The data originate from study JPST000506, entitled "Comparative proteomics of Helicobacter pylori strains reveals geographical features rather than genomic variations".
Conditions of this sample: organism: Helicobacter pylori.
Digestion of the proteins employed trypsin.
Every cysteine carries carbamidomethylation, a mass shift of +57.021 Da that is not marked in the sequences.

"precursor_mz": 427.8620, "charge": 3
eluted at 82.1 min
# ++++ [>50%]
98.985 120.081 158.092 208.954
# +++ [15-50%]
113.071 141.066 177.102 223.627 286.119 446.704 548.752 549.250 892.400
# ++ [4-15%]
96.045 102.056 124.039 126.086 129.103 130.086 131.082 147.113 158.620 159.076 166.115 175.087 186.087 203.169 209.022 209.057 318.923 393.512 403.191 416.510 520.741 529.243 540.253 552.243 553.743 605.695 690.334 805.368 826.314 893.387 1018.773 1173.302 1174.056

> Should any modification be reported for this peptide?
None to report.

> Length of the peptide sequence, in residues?
11 residues long.

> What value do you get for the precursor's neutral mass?
From (m/z − 1.00728) × 3 we get 1280.564 Da.

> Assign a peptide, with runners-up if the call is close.
NAGFSDEEREK
ID confidence: 0.99

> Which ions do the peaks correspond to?
ion	m/z
E immonium	102.056
F immonium	120.081
y1-H2O	129.103
y1-NH3	130.086
y1	147.113
a2	158.092
b2	186.087
y6²⁺	403.191
y7²⁺	446.704
y9²⁺	548.752
y9²⁺ 13C	549.250
y6	805.368
y7	892.400

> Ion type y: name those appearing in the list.
y1, y6, y7 and y9.

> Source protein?
Exodeoxyribonuclease III (B0X64_07715, A0A4Y4UFV8, Helicobacter pylori), residues 163 to 173; number of other genes with the same peptide: 18.

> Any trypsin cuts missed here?
After R9; 1 in total.

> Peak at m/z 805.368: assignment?
The peak at m/z 805.368 belongs to y6, i.e. the last 6 residues (DEEREK), charge 1+.